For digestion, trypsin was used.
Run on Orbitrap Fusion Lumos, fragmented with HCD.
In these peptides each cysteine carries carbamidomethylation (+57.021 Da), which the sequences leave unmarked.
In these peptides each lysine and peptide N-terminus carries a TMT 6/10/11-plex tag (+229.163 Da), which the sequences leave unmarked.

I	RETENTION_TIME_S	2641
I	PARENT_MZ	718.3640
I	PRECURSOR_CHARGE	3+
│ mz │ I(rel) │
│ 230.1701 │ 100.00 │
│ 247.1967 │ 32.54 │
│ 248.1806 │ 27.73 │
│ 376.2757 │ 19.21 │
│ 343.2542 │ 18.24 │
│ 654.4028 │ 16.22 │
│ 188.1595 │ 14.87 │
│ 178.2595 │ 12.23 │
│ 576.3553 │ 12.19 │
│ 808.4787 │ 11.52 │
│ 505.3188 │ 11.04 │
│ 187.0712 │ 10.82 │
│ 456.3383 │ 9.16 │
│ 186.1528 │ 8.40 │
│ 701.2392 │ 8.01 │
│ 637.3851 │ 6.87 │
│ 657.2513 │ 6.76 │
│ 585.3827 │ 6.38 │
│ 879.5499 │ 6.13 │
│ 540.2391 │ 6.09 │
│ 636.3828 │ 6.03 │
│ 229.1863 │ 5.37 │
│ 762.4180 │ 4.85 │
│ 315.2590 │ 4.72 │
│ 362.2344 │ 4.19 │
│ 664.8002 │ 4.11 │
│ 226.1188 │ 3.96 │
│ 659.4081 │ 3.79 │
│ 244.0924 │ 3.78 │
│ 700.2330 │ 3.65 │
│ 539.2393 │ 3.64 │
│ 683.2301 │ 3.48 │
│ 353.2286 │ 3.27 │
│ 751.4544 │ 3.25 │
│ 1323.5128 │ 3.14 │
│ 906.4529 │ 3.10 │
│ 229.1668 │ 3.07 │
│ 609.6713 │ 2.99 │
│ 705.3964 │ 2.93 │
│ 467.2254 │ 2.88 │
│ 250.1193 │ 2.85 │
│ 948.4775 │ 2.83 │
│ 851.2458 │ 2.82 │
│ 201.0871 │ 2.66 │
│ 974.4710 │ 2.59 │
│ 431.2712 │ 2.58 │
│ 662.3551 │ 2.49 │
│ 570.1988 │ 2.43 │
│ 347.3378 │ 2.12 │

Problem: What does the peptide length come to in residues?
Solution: 16 residues long.

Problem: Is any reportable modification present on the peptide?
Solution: Yes - phosphorylation on S4.

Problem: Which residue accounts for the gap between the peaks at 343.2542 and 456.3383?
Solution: Measured gap 113.0841 versus residue mass 113.0841: a match to leucine or isoleucine (L/I).

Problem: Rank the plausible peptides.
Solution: LLES(ph)PGVEAGEGEAEK
Confidence in the match: firm

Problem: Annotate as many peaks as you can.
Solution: {"230.1701": "cleaved tag", "376.2757": "y1", "343.2542": "b1", "654.4028": "b4-H3PO4", "576.3553": "y3", "808.4787": "b6-H3PO4", "505.3188": "y2", "456.3383": "b2", "585.3827": "b3", "762.4180": "y5", "315.2590": "a1", "244.0924": "internal GEG", "751.4544": "b5-H3PO4", "906.4529": "b6", "705.3964": "y4", "948.4775": "y7"}

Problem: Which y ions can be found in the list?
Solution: y1, y2, y3, y4, y5 and y7.